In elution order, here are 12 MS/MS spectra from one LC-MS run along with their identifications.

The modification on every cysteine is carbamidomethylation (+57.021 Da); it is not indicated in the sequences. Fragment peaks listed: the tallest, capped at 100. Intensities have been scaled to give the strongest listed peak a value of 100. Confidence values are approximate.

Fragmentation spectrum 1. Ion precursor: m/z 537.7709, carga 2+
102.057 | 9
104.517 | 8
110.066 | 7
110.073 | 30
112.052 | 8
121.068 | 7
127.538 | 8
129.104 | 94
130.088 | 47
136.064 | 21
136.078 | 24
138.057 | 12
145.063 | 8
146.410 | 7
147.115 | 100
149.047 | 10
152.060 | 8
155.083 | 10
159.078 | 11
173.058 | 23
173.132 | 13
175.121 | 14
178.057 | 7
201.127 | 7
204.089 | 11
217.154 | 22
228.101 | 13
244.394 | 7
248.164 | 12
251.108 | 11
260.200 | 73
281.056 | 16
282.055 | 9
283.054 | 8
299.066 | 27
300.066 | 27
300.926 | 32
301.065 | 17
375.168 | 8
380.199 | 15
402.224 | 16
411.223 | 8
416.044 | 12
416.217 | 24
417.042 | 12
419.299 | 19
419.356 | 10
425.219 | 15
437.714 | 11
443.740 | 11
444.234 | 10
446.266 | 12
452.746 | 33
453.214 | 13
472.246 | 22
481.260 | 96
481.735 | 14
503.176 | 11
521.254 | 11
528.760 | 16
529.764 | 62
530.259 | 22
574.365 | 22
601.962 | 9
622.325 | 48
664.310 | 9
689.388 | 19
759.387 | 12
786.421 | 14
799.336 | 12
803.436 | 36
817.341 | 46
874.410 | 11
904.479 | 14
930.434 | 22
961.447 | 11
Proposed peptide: LSDHPNYTK
Match probability: 99%
Fragment annotation:
mz,ion
147.115,y1
248.164,y2
411.223,y3
622.325,y5
759.387,y6
380.199,y6^2
874.410,y7
437.714,y7^2
961.447,y8
201.127,b2
453.214,b4
664.310,b6
129.104,y1-H2O
130.088,y1-NH3
173.132,a2
425.219,a4
528.760,precursor-H2O^2
375.168,internal-PNY
110.073,immonium H
136.078,immonium Y

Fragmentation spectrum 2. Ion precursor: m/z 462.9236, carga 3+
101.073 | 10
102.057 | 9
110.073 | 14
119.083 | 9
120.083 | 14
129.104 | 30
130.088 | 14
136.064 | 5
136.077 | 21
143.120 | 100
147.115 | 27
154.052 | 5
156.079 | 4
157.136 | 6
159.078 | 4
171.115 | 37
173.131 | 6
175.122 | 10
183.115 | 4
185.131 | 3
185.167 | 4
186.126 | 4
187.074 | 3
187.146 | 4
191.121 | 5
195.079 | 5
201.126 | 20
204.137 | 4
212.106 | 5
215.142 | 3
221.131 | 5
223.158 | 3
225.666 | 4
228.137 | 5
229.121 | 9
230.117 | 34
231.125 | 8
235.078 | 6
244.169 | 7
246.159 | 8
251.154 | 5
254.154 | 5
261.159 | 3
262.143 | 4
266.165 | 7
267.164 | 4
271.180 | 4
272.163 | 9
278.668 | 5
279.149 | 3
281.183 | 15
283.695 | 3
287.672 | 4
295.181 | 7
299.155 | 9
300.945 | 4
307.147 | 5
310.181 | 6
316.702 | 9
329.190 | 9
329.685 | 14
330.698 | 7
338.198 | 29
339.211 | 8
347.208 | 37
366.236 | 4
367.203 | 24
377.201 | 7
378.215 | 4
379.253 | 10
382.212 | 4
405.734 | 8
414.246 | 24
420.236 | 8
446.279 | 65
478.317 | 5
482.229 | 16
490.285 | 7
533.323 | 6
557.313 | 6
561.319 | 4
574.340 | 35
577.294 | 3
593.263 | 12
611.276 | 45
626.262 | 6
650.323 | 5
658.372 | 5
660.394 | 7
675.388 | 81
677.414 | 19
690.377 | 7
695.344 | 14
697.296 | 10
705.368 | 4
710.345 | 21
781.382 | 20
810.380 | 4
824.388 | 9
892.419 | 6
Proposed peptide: KHIVQAVEDGYK
Match probability: 99%
Fragment annotation:
mz,ion
147.115,y1
310.181,y2
367.203,y3
482.229,y4
611.276,y5
710.345,y6
781.382,y7
266.165,b2
379.253,b3
478.317,b4
677.414,b6
339.211,b6^2
129.104,y1-H2O
130.088,y1-NH3
593.263,y5-H2O
892.419,y8-NH3
295.181,b5-NH3^2
660.394,b6-NH3
330.698,b6-NH3^2
101.073,immonium Q
102.057,immonium E
110.073,immonium H
136.077,immonium Y

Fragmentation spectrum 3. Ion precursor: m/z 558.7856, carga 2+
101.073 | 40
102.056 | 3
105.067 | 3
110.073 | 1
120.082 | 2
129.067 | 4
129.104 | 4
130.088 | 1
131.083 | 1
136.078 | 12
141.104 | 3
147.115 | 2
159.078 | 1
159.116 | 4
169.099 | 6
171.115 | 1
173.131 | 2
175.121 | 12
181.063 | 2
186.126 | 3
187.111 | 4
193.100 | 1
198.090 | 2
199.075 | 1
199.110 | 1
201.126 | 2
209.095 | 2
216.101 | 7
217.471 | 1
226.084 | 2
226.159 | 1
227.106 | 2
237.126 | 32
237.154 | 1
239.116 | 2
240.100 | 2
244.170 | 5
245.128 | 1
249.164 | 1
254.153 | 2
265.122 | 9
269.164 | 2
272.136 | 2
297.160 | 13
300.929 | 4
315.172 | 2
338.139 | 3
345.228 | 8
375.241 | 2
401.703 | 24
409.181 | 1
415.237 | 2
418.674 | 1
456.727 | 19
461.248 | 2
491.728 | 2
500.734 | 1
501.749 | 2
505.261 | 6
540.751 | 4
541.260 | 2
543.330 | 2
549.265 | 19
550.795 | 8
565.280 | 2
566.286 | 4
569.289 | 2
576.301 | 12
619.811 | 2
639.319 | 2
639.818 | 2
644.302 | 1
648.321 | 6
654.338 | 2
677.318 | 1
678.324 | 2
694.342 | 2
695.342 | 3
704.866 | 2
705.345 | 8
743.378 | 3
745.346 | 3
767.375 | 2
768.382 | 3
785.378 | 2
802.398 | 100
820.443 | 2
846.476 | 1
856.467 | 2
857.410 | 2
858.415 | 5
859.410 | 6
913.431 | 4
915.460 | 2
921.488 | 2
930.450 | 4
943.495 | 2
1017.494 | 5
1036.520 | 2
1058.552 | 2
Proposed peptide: VSQPEACGLR
Match probability: 99%
Protein match: VOC family protein (CKN69_05610, A0A2R8A2C2)
Fragment annotation:
mz,ion
175.121,y1
345.228,y3
505.261,y4
576.301,y5
705.345,y6
802.398,y7
401.703,y7^2
930.450,y8
1017.494,y9
187.111,b2
315.172,b3
785.378,y7-NH3
913.431,y8-NH3
456.727,y8-H2O^2
500.734,y9-NH3^2
169.099,b2-H2O
297.160,b3-H2O
159.116,a2
171.115,internal-GL
198.090,internal-SQ-H2O
199.110,internal-PE-CO
209.095,internal-PE-H2O
216.101,internal-SQ
227.106,internal-PE
101.073,immonium Q
102.056,immonium E
Probable co-eluting peptide: RDQTLEISR/2 at m/z 559.31, with y3 375.241, b6 743.378, y7 846.476, b7 856.467, b8 943.495

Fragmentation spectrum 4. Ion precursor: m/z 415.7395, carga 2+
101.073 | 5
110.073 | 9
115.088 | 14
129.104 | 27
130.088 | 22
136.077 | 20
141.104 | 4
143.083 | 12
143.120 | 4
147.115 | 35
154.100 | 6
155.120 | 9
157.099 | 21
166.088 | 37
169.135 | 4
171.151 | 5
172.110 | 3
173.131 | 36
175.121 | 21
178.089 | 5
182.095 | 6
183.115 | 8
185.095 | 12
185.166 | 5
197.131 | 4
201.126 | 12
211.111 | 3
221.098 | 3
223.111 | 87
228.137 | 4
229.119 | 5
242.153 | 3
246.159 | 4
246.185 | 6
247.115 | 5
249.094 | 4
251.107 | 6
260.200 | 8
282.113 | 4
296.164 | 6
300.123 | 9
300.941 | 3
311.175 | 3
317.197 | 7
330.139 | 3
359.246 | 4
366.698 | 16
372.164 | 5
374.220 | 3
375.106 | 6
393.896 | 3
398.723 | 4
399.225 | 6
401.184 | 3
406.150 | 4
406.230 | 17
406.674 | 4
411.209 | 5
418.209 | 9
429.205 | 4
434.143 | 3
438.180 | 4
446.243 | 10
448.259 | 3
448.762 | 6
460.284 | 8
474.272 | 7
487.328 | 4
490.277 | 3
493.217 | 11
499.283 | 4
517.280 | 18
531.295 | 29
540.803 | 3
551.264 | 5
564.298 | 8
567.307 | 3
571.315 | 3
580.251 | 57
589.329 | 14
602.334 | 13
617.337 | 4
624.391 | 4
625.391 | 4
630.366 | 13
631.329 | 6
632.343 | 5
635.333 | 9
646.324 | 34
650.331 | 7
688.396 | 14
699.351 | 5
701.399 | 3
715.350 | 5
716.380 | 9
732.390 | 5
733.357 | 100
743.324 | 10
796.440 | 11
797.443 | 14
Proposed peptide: AAVEAEIK
Match probability: 90%
Protein match: tRNA uridine 5-carboxymethylaminomethyl modification enzyme MnmG (mnmG, A0AAW8RDJ3)
Fragment annotation:
mz,ion
147.115,y1
260.200,y2
460.284,y4
589.329,y5
688.396,y6
143.083,b2
242.153,b3
129.104,y1-H2O
130.088,y1-NH3
571.315,y5-H2O
115.088,a2
Probable co-eluting peptide: LNGADIAR/2 at m/z 415.23, with y1 175.121, b2 228.137, y2 246.159, y3 359.246, y4 474.272, y6 602.334, y7 716.380

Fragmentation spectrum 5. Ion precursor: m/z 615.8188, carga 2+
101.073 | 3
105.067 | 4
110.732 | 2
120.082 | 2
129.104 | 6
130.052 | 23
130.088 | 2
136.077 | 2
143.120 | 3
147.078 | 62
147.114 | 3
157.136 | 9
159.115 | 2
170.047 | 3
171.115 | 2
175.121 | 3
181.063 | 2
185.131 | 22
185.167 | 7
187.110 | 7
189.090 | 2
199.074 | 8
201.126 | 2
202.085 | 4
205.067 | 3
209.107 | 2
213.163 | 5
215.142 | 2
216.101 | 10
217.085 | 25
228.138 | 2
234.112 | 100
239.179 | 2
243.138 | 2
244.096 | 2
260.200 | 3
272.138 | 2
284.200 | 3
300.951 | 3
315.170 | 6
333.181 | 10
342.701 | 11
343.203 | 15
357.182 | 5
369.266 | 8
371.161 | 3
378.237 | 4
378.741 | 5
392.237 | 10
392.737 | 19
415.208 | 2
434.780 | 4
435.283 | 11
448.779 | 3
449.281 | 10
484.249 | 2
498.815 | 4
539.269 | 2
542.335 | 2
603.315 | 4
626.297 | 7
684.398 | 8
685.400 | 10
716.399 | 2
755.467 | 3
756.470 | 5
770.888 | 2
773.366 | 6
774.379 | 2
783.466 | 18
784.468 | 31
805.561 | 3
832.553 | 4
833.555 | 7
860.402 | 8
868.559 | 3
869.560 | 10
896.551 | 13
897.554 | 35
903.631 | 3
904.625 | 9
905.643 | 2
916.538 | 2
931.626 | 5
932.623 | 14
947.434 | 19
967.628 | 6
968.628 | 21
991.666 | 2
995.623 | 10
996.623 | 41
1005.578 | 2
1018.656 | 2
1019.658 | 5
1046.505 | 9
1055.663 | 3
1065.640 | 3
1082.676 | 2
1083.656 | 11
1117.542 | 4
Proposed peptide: IAVSSFSYNSR
Match probability: 90%
Fragment annotation:
mz,ion
175.121,y1
539.269,y4
626.297,y5
773.366,y6
860.402,y7
947.434,y8
1046.505,y9
1117.542,y10
185.131,b2
284.200,b3
157.136,a2
120.082,immonium F
136.077,immonium Y
Probable co-eluting peptide: VLRPAM(ox)VIVSQ/2 at m/z 614.87, with y1 147.078, b2 213.163, y2 234.112, y3 333.181, b3 369.266, b6 684.398, b7 783.466, b8 896.551, b9 995.623

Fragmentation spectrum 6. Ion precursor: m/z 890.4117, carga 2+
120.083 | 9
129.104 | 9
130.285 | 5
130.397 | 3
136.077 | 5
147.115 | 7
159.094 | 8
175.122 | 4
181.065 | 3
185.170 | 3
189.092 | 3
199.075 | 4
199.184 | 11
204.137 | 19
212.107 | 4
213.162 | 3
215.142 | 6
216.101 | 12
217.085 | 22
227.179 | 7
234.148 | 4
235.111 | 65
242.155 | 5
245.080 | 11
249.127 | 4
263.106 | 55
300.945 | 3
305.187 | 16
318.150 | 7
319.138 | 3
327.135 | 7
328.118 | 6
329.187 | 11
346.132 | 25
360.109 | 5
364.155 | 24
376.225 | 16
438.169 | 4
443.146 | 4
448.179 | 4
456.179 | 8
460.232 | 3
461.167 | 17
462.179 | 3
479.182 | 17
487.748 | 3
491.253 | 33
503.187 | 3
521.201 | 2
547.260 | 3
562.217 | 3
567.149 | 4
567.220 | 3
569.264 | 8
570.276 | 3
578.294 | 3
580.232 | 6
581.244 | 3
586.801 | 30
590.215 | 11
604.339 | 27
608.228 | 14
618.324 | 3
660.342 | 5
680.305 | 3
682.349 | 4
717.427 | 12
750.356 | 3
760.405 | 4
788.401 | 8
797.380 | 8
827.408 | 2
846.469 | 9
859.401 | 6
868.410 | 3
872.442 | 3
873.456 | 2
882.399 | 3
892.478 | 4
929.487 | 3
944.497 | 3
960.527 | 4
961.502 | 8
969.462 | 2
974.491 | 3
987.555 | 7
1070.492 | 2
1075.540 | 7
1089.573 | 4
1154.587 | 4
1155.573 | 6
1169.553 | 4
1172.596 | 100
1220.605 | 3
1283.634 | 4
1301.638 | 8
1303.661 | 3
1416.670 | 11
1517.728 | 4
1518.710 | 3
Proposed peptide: DFTDEPNDEIIDATGK
Match probability: 99%
Protein match: N-acetylglucosamine-6-phosphate deacetylase (nagA, A0A2R7ZXS8)
Fragment annotation:
mz,ion
147.115,y1
204.137,y2
305.187,y3
376.225,y4
491.253,y5
604.339,y6
717.427,y7
846.469,y8
961.502,y9
1075.540,y10
1172.596,y11
586.801,y11^2
1301.638,y12
1416.670,y13
1517.728,y14
263.106,b2
364.155,b3
479.182,b4
608.228,b5
129.104,y1-H2O
1154.587,y11-H2O
1155.573,y11-NH3
578.294,y11-NH3^2
1283.634,y12-H2O
750.356,y14-H2O^2
590.215,b5-H2O
235.111,a2
580.232,a5
189.092,internal-TD-CO
199.075,internal-TD-H2O
199.184,internal-II-CO
212.107,internal-PN
217.085,internal-TD
227.179,internal-II
245.080,internal-DE
249.127,internal-FT
327.135,internal-PND
328.118,internal-TDE-H2O
346.132,internal-TDE
456.179,internal-DEPN
569.264,internal-PNDEI
682.349,internal-PNDEII
120.083,immonium F

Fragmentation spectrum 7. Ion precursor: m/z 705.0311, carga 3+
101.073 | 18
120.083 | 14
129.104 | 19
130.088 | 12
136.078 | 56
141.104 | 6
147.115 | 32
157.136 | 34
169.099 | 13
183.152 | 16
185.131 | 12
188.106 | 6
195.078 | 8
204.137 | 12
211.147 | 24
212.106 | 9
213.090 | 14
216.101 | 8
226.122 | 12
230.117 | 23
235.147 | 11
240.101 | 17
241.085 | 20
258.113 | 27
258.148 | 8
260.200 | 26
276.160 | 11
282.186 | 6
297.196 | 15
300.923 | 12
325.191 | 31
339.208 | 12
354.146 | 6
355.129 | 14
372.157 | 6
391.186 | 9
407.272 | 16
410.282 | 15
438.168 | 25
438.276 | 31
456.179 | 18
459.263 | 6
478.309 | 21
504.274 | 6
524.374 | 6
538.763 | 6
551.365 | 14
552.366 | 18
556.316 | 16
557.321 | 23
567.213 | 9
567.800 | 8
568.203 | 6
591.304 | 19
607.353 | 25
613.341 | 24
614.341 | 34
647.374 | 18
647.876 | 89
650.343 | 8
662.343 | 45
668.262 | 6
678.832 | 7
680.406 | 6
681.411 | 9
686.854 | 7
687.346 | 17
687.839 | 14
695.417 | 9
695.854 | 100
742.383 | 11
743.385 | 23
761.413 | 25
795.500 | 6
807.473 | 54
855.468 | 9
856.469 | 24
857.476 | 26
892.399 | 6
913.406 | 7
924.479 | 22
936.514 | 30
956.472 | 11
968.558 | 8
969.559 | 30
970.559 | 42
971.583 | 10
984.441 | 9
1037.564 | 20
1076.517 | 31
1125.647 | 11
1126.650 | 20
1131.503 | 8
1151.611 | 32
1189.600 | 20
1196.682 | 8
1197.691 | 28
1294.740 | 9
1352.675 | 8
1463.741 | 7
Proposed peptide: ALQEAHPDVDIYVASLDEK
Match probability: 99%
Protein match: Uracil phosphoribosyltransferase (upp, A0A2R7ZYI6)
Fragment annotation:
mz,ion
147.115,y1
276.160,y2
391.186,y3
504.274,y4
591.304,y5
662.343,y6
761.413,y7
924.479,y8
1037.564,y9
1463.741,y13
185.131,b2
1076.517,b10
538.763,b10^2
1189.600,b11
1352.675,b12
129.104,y1-H2O
130.088,y1-NH3
258.148,y2-H2O
567.800,y10-H2O^2
956.472,y17-NH3^2
157.136,a2
101.073,immonium Q
136.078,immonium Y
Probable co-eluting peptide: QENTETVEAFLK/2 at m/z 704.87, with b2 258.113, y2 260.200, b3 372.157, y3 407.272, y4 478.309, y5 607.353, y7 807.473, y8 936.514, y10 1151.611

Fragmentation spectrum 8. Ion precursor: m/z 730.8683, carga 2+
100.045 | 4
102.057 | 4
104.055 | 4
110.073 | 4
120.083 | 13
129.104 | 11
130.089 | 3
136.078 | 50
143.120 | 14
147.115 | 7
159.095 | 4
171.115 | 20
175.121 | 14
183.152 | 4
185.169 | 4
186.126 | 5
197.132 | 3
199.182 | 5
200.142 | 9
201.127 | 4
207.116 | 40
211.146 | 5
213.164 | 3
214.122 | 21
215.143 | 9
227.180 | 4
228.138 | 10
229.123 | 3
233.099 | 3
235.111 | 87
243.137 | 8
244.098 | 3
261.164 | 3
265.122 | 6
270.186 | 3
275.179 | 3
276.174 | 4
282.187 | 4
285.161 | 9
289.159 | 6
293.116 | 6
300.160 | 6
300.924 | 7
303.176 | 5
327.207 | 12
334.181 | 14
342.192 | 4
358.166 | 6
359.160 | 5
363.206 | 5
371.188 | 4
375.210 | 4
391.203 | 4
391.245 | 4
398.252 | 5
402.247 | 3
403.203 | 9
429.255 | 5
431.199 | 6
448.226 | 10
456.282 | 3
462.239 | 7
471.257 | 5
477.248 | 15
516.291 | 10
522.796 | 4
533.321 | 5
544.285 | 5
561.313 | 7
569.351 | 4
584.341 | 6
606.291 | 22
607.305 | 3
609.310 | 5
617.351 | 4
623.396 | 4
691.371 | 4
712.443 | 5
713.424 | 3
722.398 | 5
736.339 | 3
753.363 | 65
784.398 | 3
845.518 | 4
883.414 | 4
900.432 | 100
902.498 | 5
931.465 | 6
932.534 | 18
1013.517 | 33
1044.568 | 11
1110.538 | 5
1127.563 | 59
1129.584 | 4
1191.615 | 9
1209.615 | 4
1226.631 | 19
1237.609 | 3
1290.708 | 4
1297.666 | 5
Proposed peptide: YAVNLFFENSTR
Match probability: 90%
Fragment annotation:
mz,ion
175.121,y1
363.206,y3
477.248,y4
606.291,y5
753.363,y6
900.432,y7
1013.517,y8
1127.563,y9
1226.631,y10
1297.666,y11
235.111,b2
334.181,b3
448.226,b4
561.313,b5
736.339,y6-NH3
883.414,y7-NH3
1110.538,y9-NH3
1209.615,y10-NH3
431.199,b4-NH3
544.285,b5-NH3
207.116,a2
186.126,internal-VN-CO
200.142,internal-NL-CO
214.122,internal-VN
228.138,internal-NL
244.098,internal-EN
261.164,internal-LF
285.161,internal-AVN
375.210,internal-NLF
102.057,immonium E
120.083,immonium F
136.078,immonium Y
Probable co-eluting peptide: AVVGSDPLLEFGTR/2 at m/z 730.90, with b2 171.115, b3 270.186, b4 327.207, y5 609.310, y6 722.398, y8 932.534, y11 1191.615

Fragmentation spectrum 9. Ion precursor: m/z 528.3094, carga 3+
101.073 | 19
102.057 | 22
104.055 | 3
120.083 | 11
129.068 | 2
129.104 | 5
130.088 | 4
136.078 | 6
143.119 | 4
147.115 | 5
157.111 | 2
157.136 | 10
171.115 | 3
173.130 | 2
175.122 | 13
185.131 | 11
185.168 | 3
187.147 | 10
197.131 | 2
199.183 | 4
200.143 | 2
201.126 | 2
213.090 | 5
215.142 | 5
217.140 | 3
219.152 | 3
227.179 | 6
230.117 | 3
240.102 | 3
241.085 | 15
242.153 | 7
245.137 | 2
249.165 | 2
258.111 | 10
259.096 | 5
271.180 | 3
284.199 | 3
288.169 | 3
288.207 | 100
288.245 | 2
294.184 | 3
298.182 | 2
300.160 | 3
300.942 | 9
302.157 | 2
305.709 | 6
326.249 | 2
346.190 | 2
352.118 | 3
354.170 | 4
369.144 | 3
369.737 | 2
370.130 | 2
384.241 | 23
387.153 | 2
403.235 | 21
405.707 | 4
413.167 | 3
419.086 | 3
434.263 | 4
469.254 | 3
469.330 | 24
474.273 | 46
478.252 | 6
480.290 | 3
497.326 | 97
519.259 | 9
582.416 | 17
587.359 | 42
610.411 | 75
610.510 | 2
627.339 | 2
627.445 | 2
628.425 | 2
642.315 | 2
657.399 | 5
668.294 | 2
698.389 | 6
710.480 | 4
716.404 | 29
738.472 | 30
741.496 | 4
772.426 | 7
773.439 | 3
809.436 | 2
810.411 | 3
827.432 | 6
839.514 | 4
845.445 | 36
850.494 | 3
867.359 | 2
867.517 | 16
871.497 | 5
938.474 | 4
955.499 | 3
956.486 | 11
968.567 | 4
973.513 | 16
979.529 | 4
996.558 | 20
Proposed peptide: RLNLLQEELADLR
Match probability: 99%
Protein match: Chaperone protein ClpB (clpB, A0A5F0MCG8)
Fragment annotation:
mz,ion
175.122,y1
288.207,y2
403.235,y3
474.273,y4
587.359,y5
294.184,y5^2
716.404,y6
845.445,y7
973.513,y8
384.241,b3
497.326,b4
249.165,b4^2
610.411,b5
305.709,b5^2
738.472,b6
369.737,b6^2
867.517,b7
434.263,b7^2
996.558,b8
157.111,y1-H2O
271.180,y2-NH3
698.389,y6-H2O
827.432,y7-H2O
955.499,y8-H2O
956.486,y8-NH3
478.252,y8-H2O^2
850.494,b7-NH3
979.529,b8-NH3
469.330,a4
582.416,a5
710.480,a6
968.567,a8
157.136,internal-LA-CO
185.131,internal-LA
199.183,internal-LL-CO
227.179,internal-LL
230.117,internal-QE-CO
240.102,internal-QE-H2O
241.085,internal-EE-H2O
242.153,internal-LQ
258.111,internal-QE
259.096,internal-EE
300.160,internal-LAD
369.144,internal-QEE-H2O
387.153,internal-QEE
101.073,immonium Q
102.057,immonium E

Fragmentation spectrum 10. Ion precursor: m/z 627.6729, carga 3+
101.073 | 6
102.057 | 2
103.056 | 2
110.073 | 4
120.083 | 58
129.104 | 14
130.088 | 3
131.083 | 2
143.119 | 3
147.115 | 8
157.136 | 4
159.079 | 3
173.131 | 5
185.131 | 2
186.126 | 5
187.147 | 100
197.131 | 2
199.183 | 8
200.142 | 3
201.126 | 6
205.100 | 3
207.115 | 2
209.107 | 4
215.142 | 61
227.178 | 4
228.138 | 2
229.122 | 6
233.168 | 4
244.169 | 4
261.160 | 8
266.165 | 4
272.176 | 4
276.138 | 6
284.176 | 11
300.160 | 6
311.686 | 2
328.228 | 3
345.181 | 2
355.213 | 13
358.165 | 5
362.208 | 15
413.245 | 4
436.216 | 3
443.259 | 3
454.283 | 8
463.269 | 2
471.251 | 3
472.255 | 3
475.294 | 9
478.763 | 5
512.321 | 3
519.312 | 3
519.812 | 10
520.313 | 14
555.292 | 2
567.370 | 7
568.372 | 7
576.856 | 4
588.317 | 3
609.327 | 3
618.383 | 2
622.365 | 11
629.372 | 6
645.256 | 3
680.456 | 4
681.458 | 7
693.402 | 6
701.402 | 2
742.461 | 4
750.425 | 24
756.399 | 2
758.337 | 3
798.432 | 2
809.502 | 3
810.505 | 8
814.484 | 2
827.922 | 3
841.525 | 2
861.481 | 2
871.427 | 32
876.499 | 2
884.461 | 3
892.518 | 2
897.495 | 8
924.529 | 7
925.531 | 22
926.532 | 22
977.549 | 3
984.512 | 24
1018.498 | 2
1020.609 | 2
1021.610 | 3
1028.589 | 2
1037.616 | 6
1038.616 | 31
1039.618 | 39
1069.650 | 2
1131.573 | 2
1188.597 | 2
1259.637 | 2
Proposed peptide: ILEREDDLFGAFITNK
Match probability: 99%
Protein match: Protein DltD (dltD, A0AAW8RDK0)
Fragment annotation:
mz,ion
147.115,y1
261.160,y2
131.083,y2^2
362.208,y3
475.294,y4
622.365,y5
311.686,y5^2
693.402,y6
750.425,y7
897.495,y8
827.922,y14^2
884.461,y15^2
227.178,b2
512.321,b4
756.399,b6
871.427,b7
436.216,b7^2
984.512,b8
1131.573,b9
1188.597,b10
1259.637,b11
129.104,y1-H2O
130.088,y1-NH3
345.181,y3-NH3
199.183,a2
328.228,a3
276.138,internal-FGA
102.057,immonium E
120.083,immonium F
Probable co-eluting peptide: TLLDELLVAHK/2 at m/z 626.38, with b2 215.142, y2 284.176, y3 355.213, b4 443.259, y4 454.283, y5 567.370, y6 680.456, y7 809.502, y8 924.529, y9 1037.616

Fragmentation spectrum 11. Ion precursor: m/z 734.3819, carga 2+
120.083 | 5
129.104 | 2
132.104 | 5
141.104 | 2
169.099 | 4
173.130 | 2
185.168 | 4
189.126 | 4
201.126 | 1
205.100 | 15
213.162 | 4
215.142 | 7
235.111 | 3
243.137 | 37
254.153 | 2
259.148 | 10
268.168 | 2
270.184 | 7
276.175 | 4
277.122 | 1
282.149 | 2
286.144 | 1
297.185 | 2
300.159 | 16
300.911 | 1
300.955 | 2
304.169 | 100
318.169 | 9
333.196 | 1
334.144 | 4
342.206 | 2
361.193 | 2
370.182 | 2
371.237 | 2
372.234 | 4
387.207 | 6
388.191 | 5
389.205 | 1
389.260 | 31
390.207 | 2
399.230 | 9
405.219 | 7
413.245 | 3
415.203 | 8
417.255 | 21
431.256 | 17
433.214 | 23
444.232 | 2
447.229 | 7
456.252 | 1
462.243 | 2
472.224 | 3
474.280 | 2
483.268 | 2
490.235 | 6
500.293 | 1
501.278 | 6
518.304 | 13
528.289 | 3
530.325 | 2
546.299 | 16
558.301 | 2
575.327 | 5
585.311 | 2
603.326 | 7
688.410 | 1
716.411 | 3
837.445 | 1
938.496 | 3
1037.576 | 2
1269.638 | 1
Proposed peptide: DFPAVTFLATEEK
Match probability: 90%
Fragment annotation:
mz,ion
837.445,y7
938.496,y8
603.326,y11^2
235.111,a2
120.083,immonium F

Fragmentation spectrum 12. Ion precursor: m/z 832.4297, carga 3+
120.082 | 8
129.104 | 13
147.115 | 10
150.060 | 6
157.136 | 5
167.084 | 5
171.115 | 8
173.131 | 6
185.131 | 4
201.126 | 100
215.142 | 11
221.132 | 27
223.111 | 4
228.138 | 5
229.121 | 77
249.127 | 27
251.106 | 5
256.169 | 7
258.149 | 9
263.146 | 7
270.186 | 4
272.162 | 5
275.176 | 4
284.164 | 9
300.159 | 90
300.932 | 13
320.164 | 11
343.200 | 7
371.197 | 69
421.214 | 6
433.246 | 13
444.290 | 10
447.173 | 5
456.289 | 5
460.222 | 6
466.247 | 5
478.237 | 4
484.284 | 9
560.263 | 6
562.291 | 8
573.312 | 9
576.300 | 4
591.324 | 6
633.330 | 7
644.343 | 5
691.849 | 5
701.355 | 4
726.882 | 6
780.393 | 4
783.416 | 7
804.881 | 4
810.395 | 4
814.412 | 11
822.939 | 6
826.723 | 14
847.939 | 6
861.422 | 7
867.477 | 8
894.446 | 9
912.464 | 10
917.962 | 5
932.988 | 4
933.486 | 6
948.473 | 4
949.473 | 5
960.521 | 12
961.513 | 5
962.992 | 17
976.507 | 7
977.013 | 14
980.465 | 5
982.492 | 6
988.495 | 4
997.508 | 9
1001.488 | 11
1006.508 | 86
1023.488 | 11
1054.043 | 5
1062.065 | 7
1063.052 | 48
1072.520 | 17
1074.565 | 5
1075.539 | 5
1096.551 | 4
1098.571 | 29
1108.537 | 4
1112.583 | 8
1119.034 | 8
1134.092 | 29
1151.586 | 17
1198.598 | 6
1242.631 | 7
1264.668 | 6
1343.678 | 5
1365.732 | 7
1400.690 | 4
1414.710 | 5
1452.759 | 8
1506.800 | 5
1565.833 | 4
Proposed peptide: DLAAISTEELSTIKENFAEGTQK
Match probability: 99%
Fragment annotation:
mz,ion
147.115,y1
275.176,y2
433.246,y4
562.291,y5
633.330,y6
780.393,y7
894.446,y8
1023.488,y9
1151.586,y10
576.300,y10^2
1264.668,y11
1365.732,y12
1452.759,y13
726.882,y13^2
1565.833,y14
783.416,y14^2
847.939,y15^2
912.464,y16^2
962.992,y17^2
1006.508,y18^2
1063.052,y19^2
1098.571,y20^2
1134.092,y21^2
229.121,b2
300.159,b3
371.197,b4
484.284,b5
129.104,y1-H2O
258.149,y2-NH3
997.508,y18-H2O^2
1054.043,y19-H2O^2
201.126,a2
272.162,a3
343.200,a4
456.289,a5
157.136,internal-LA-CO
185.131,internal-LA
215.142,internal-TI
256.169,internal-LAA
120.082,immonium F

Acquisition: Recorded for this sample: material: bacterial cells; medium: meat simulation medium; time: exponential growth phase. The peptides come from proteins digested with trypsin. Which instrument and fragmentation? Q Exactive HF-X and HCD.